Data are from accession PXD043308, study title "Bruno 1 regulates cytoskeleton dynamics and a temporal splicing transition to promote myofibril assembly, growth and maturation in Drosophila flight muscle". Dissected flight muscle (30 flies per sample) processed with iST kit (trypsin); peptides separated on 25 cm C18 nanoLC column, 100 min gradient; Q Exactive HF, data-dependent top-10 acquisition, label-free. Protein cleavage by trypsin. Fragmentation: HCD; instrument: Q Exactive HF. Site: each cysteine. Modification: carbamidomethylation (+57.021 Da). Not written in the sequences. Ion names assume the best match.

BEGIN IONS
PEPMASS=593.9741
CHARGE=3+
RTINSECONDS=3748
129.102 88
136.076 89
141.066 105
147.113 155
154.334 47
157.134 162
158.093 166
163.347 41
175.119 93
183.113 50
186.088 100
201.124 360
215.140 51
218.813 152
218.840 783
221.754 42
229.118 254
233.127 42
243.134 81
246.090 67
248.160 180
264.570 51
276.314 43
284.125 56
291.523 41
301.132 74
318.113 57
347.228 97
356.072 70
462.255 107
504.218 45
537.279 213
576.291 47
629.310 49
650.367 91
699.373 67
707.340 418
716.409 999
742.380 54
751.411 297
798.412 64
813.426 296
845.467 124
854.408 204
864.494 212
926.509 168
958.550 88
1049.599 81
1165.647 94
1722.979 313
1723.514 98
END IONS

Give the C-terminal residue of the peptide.
It is lysine (K).

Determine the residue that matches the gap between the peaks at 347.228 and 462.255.
Gap 115.027: aspartate (D), residue mass 115.027.

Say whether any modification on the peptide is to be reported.
No, there is none to report.

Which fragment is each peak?
y1: 147.113
y2: 248.160
y3: 347.228
y4: 462.255
y6: 707.340
y7: 854.408
b4²⁺: 243.134
b6: 699.373
b7: 813.426
b8: 926.509
y1-H2O: 129.102
a2: 157.134
imm(Y): 136.076

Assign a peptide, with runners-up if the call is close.
AIYHTLNLFNMDVTK
Reliability: 99%

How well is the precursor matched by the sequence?
The error is -1.2 ppm relative to the theoretical m/z of 593.9748.

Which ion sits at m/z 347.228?
The peak at m/z 347.228 is y3: the last 3 residues (VTK), charge 1+.

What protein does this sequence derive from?
V-type proton ATPase subunit a (Vha100-2, Q9VE75), residues 302 to 316.